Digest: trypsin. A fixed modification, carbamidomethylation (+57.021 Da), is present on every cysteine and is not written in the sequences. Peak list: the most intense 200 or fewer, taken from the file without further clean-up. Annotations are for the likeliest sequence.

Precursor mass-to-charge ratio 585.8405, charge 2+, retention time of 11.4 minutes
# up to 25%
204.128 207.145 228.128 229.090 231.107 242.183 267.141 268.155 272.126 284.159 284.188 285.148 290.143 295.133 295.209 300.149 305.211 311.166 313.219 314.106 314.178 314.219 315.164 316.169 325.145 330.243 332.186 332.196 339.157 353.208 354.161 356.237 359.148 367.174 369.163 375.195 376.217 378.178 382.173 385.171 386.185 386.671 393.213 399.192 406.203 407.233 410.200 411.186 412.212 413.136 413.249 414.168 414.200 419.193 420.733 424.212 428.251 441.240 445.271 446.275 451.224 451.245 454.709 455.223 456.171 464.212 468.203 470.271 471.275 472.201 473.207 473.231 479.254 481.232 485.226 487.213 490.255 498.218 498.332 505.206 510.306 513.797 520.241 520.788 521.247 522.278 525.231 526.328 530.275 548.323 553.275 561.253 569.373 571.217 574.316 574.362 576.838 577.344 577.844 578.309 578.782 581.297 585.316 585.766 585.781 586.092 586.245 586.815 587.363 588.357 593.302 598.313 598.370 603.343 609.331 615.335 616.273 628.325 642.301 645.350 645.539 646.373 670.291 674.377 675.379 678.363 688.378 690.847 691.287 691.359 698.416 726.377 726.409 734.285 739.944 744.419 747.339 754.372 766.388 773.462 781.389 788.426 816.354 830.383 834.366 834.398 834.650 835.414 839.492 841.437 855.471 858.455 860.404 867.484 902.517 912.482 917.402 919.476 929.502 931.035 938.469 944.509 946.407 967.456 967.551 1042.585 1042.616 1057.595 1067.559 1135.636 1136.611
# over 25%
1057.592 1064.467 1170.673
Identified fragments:
332.196 → y(3)
445.271 → y(4)
574.316 → y(5)
645.350 → y(6)
744.419 → y(7)
858.455 → y(8)
929.502 → y(9)
1057.595 → y(10)
242.183 → b(2)
313.219 → b(3)
526.328 → b(5)
726.409 → b(7)
839.492 → b(8)
967.551 → b(9)
315.164 → y(3)-NH3
428.251 → y(4)-NH3
628.325 → y(6)-NH3
314.178 → y(6)-H2O²⁺
841.437 → y(8)-NH3
420.733 → y(8)-H2O²⁺
912.482 → y(9)-NH3
520.788 → y(10)-NH3²⁺
295.209 → b(3)-H2O
698.416 → a(7)
576.838 → precursor-H2O²⁺
1170.673 → precursor
413.249 → int(KANV)
Interpretation: IKANVAELQGK
How sure: 99%
Alternatives: -
Chemical formula: C51H91N15O16 | Monoisotopic mass: 1169.6768 Da | Bond coverage: 9 of 10 | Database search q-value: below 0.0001 | Observed mass: 1169.666 Da | Order not shown by the fragments: G10-K11